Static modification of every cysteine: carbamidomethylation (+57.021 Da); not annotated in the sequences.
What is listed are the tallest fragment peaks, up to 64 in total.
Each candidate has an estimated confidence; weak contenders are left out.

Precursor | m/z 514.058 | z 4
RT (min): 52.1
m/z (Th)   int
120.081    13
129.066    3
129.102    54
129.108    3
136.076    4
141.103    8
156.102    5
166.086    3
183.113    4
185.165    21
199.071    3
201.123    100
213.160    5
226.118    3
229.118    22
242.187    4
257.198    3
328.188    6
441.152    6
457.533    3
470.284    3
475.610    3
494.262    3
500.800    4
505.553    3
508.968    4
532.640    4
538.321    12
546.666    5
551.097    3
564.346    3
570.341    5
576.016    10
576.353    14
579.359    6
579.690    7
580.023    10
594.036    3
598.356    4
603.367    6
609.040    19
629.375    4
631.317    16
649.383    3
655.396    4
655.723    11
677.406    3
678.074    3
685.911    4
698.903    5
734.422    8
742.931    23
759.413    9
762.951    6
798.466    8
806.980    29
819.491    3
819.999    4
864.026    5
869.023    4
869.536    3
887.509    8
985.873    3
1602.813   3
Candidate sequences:
- DIVIKNLEKIKKPRSSNA - confident
Modifications: none
Formula: C90H161N27O27
Share of listed intensity explained: 59%
Bonds covered: 11 of 17
Neutral mass: 2052.203 Da
Specificity: one end was not made by the enzyme
Order not fixed by the main ion series: D1-I2, E8-K9, P13-N17
Fragment ions: {"a2": 201.12, "y14++": 806.98, "y13++": 742.93, "b2": 229.12, "int(IV-CO)": 185.17, "y16+++": 609.04, "y6": 631.32, "y15+++ 13C": 576.35, "y14+++": 538.32, "y15+++": 576.02, "y7": 759.41, "y14-NH3++": 798.47, "y13-NH3++": 734.42, "y8": 887.51, "b3": 328.19, "int(IV)": 213.16, "y12++": 685.91, "int(IK)": 242.19, "y11++": 629.38, "b17+++": 655.40, "y9++": 500.80, "y12-NH3++": 677.41, "int(KK)": 257.20}

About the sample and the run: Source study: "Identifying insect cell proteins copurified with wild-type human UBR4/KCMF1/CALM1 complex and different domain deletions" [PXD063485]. The material is from Trichoplusia ni. The sample: strain: High Five cells; material: purified recombinant human UBR4/KCMF1/CALM1 complex with copurified insect proteins; extract: HisTrap affinity and size-exclusion purification. Proteins were digested with Asp-N. Precursors were fragmented using HCD; instrument: Orbitrap Exploris 480.